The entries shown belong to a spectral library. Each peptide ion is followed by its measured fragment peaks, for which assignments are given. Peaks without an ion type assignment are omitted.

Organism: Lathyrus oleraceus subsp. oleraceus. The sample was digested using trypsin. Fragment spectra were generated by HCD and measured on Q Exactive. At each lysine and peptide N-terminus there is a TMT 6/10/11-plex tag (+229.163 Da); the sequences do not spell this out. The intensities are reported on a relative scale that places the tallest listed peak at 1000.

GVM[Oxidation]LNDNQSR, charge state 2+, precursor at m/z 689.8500
BEGIN PEAKS
    112.087 ... 77 immonium R-NH3
    158.092 ... 165 y1-NH3+
    175.119 ... 395 y1+
    230.078 ... 55 internal-ND
    230.170 ... 437 intact tag
    243.109 ... 79 internal-NQ
    245.124 ... 91 y2-NH3+
    259.197 ... 94 a1+
    262.151 ... 104 y2+
    287.192 ... 353 b1+
    358.265 ... 1000 a2+
    373.183 ... 32 y3-NH3+
    386.260 ... 351 b2+
    390.209 ... 45 y3+
    469.297 ... 264 b3-CH4SO+
    487.226 ... 100 y4-NH3+
    504.252 ... 767 y4+
    533.295 ... 80 b3+
    582.381 ... 154 b4-CH4SO+
    602.254 ... 40 y5-NH3+
    657.852 ... 739 p-CH4SO++
    696.421 ... 92 b5-CH4SO+
    716.296 ... 55 y6-NH3+
    733.323 ... 68 y6+
    811.453 ... 289 b6-CH4SO+
    846.405 ... 82 y7+
    925.493 ... 95 b7-CH4SO+
    929.442 ... 119 y8-CH4SO+
    1028.512 ... 42 y9-CH4SO+
END PEAKS
ID confidence: 99%